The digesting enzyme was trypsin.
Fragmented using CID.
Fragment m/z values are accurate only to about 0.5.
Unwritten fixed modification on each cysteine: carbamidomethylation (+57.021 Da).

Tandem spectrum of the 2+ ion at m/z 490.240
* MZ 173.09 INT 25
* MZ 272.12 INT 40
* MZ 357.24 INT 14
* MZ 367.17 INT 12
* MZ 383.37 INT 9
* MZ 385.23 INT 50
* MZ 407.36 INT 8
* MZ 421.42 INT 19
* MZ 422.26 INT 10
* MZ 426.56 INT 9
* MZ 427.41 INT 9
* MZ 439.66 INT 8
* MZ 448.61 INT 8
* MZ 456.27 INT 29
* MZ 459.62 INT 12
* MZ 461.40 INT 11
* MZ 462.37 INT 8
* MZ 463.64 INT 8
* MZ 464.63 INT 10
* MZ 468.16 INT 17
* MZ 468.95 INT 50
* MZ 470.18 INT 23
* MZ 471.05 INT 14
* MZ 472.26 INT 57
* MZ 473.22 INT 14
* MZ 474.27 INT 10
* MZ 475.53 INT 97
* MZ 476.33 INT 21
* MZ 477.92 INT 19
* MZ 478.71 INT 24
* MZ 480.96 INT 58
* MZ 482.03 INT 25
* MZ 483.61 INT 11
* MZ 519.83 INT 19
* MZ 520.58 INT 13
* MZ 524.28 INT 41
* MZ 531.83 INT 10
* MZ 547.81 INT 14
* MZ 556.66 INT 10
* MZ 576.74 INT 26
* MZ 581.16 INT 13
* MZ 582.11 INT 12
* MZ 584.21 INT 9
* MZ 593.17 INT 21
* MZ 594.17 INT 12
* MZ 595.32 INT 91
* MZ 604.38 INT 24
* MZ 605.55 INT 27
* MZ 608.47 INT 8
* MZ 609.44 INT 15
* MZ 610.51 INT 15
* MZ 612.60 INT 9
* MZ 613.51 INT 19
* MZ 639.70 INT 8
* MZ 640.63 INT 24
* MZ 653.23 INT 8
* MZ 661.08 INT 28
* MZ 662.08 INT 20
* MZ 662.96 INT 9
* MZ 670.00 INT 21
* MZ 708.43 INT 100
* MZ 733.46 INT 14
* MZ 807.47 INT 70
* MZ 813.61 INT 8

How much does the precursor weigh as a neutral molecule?
M = (m/z − 1.00728) × 2 = 978.465 Da.

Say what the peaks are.
708.43 -> y6, 595.32 -> y5, 807.47 -> y7, 480.96 -> p-18^2, 385.23 -> b3, 524.28 -> y4, 272.12 -> b2, 456.27 -> b4, 173.09 -> b1, 357.24 -> a3, 367.17 -> b3-18

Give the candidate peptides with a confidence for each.
[Carbamyl]-EVIADFDK (good)

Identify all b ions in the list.
b1, b2, b3 and b4.